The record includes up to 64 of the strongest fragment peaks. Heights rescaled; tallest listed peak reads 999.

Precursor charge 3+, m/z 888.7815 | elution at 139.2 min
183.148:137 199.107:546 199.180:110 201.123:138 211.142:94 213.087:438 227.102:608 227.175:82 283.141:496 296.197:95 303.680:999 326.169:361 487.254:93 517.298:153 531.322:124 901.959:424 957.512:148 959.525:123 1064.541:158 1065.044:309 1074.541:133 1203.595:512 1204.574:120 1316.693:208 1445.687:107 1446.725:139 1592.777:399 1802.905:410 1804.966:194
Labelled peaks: 531.322 = y4, 959.525 = y7, 1074.541 = y8, 1203.595 = y9, 1316.693 = y10, 1445.687 = y11, 1592.777 = y12, 1802.905 = y14, 901.959 = y14²⁺, 1064.541 = y17²⁺, 283.141 = a2, 326.169 = internal-PDL, 1065.044 = y17²⁺ M+1
Top candidate: YFPEPDLPIFEIEDEWIEKVR (prob. 0.90)
Mods: none
Monoisotopic mass: 2663.3159 Da
Precursor mass error: +2.5 ppm
Explained intensity: 48%
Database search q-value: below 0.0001
Protein's organism: Streptococcus mutans
Neutral mass: 2663.323 Da
Residues whose order the peaks leave open: Y1-E4, P5-L7, P8-I9, E15-I17, E18-R21

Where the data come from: Taxonomy: Streptococcus mutans serotype C. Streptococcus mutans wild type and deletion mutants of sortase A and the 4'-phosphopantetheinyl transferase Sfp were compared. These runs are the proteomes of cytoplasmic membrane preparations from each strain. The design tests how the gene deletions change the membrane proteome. The sample: material: cytoplasmic membrane; medium: Terleckyj defined medium; genotype: wild type. Protease for the digest: trypsin. Instrument = Q Exactive HF.